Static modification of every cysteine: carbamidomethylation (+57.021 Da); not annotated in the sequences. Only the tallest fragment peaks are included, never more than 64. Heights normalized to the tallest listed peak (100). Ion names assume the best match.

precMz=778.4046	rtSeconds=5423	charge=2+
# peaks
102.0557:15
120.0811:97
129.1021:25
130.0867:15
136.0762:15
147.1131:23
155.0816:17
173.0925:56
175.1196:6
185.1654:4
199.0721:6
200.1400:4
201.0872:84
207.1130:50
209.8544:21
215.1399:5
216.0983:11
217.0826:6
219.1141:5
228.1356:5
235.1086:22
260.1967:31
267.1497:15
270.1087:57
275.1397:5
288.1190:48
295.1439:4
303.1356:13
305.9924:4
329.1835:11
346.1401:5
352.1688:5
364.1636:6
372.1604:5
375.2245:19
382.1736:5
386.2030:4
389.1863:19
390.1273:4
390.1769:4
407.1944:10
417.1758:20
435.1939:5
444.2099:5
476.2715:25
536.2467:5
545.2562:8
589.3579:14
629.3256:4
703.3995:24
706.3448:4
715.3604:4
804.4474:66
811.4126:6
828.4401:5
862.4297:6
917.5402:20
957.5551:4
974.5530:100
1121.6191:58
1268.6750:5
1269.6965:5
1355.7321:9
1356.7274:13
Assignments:
147.1131	y1
260.1967	y2
375.2245	y3
476.2715	y4
589.3579	y5
703.3995	y6
804.4474	y7
917.5402	y8
974.5530	y9
1121.6191	y10
1355.7321	y12
201.0872	b2
288.1190	b3
129.1021	y1-H2O
130.0867	y1-NH3
270.1087	b3-H2O
417.1758	b4-H2O
173.0925	a2
199.0721	int ES-H2O
200.1400	int NL-CO
207.1130	int SF-CO
215.1399	int IT
216.0983	int TN
217.0826	int ES
228.1356	int NL
235.1086	int SF
267.1497	int FF-CO
295.1439	int FF
329.1835	int ITN
352.1688	int FFG
364.1636	int SFF-H2O
382.1736	int SFF
386.2030	int GITN
444.2099	int NLTD
102.0557	Imm-E
120.0811	Imm-F
1356.7274	y12 M+1
Hits:
#1 AESFFGITNLTDIK [near certain, 99%]
Modified residues: none; Chemical formula: C71H110N16O23; Theoretical neutral mass: 1554.7930 Da; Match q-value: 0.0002; Protein match: Protein translocase subunit SecA 2 (secA2, Q183M9); Residues: 268-281; Protein's organism: Clostridioides difficile; Stretches of unproven order: A1-E2

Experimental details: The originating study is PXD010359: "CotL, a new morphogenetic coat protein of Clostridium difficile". The sample derives from Clostridioides difficile 630. Sample details: strain: 630; material: spores; extract: total spore proteins, urea 8 M. Cleavage enzyme: trypsin. Instrument: Q Exactive HF, HCD.